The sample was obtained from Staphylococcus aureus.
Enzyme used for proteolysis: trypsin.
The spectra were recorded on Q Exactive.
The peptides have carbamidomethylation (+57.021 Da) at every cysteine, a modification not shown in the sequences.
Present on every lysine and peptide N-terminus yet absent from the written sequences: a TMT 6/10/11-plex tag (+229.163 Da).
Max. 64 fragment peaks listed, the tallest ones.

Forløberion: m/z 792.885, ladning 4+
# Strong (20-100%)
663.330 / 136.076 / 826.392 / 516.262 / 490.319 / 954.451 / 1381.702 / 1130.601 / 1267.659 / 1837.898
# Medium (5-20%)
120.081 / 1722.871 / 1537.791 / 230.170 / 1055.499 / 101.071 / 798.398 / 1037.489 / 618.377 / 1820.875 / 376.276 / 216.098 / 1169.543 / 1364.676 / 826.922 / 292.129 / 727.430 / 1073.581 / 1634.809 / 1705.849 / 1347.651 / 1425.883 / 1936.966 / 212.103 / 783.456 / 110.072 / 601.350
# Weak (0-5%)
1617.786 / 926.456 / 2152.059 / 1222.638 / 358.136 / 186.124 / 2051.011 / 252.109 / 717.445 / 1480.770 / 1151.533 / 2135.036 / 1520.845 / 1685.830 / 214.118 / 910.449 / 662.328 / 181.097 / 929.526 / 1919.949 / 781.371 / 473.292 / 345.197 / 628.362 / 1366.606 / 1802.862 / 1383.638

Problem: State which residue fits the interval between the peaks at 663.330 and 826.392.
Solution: It works out to 163.062, which fits tyrosine (Y) (residue mass 163.063).

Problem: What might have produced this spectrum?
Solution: DGNFYQTNVDANGVNHGGSQM(ox)VQNK
ID confidence: 98%

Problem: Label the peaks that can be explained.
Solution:
101.071,Q immonium
110.072,H immonium
120.081,F immonium
136.076,Y immonium
186.124,int(NV-CO)
214.118,int(NV)
216.098,int(TN)
230.170,cleaved tag
252.109,int(NH)
292.129,int(YQ)
345.197,b1
358.136,int(DANG)
376.276,y1
473.292,y2-NH3
490.319,y2
516.262,b3
601.350,y3-NH3
618.377,y3
663.330,b4
717.445,y4
798.398,a5
826.392,b5
926.456,a6
954.451,b6
1037.489,b7-H2O
1055.499,b7
1151.533,b8-H2O
1169.543,b8
1366.606,b10-NH3
1383.638,b10

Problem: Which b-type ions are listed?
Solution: b1, b3, b4, b5, b6, b7, b8 and b10.